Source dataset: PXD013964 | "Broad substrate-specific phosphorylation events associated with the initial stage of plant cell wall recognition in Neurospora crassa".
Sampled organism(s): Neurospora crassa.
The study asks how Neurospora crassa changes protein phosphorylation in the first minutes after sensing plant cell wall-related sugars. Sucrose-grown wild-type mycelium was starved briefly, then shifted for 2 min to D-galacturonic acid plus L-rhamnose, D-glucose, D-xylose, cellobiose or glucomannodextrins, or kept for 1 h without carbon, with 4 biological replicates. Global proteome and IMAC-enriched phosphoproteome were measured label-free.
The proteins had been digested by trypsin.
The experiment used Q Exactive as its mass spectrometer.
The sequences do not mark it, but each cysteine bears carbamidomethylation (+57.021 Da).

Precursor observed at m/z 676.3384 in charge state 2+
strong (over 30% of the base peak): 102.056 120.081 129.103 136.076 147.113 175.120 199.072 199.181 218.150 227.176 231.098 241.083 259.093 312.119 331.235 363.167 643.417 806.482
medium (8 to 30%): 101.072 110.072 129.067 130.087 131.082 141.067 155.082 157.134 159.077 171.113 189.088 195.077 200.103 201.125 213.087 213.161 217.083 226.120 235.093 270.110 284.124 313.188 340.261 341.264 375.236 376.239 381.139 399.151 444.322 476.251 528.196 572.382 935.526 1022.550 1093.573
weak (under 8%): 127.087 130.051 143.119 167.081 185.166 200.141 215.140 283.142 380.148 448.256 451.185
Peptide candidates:
1. EEASEYAQILAK [99%]
Modifications: none
Molecular formula: C59H94N14O22
Theoretical neutral mass: 1350.6667 Da
Error: -3.3 ppm
Share of listed intensity explained: 71%
Bonds covered: 10 of 11
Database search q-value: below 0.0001
Taxon: Neurospora crassa
Measured neutral mass: 1350.662 Da
Ion assignments: y1 (147.11), y2 (218.15), y3 (331.24), y4 (444.32), y5 (572.38), y6 (643.42), y7 (806.48), y8 (935.53), y9 (1022.55), y10 (1093.57), b2 (259.09), y1-H2O (129.10), y1-NH3 (130.09), y2-H2O (200.14), y2-NH3 (201.13), b2-H2O (241.08), b3-H2O (312.12), b4-H2O (399.15), b5-H2O (528.20), a1 (102.06), a2 (231.10), int(AS-CO) (131.08), int(AS-H2O) (141.07), int(AS) (159.08), int(SE-CO) (189.09), int(SE-H2O) (199.07), int(IL-CO) (199.18), int(AQ) (200.10), int(SE) (217.08), int(IL) (227.18), int(AQI) (313.19), int(YAQ) (363.17), int(SEY) (380.15), int(ASEY) (451.19), int(YAQI) (476.25), imm. Q (101.07), imm. Y (136.08)